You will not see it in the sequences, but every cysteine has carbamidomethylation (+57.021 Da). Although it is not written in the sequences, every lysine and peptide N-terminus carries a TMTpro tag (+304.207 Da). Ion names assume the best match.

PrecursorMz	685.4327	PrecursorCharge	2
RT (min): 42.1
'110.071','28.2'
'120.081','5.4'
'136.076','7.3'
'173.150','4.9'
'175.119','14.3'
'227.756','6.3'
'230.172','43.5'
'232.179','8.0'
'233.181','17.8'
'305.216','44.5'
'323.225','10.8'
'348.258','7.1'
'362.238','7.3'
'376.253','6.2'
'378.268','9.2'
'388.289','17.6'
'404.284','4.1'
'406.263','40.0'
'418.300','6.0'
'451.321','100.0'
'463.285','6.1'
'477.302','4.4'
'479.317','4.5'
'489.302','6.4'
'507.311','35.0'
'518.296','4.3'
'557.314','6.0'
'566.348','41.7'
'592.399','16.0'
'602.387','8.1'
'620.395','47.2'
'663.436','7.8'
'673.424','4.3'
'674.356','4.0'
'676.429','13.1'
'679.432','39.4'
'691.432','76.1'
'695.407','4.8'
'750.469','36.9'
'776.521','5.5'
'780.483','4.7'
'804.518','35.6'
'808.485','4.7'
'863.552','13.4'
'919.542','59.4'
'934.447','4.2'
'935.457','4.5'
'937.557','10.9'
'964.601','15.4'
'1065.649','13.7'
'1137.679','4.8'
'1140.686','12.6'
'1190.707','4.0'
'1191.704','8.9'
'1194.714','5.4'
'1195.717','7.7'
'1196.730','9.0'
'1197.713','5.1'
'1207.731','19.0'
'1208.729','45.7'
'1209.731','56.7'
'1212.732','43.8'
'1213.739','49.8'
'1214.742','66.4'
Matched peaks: 451.321 -> y1 +K, 566.348 -> y2 +D, 679.432 -> y3 +L, 750.469 -> y4 +A, 863.552 -> y5 +L, 964.601 -> y6 +T, 406.263 -> b1 +T, 507.311 -> b2 +T, 620.395 -> b3 +L, 691.432 -> b4 +A, 804.518 -> b5 +L, 919.542 -> b6 +D, 489.302 -> b2-H2O, 602.387 -> b3-H2O, 673.424 -> b4-H2O, 378.268 -> a1, 479.317 -> a2, 592.399 -> a3, 663.436 -> a4, 776.521 -> a5, 676.429 -> precursor-H2O 2+, 305.216 -> whole tag
Proposed peptides:
* TTLALDK (99%)
Molecular formula: C49[13C]14H110N10[15N]4O18 | Theoretical neutral mass: 1368.8474 Da | Intensity explained: 52% | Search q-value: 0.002 | Source protein: BRD4-interacting chromatin-remodeling complex-associated protein (BICRA, Q9NZM4) | Position in protein: 1185-1191 | Observed mass: 1368.851 Da | Residues whose order the peaks leave open: none

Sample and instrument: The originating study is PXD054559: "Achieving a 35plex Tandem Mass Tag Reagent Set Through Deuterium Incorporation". The origin of the sample is Homo sapiens. Sample conditions: material: cells. Cleaved with trypsin. The data were collected using HCD fragmentation.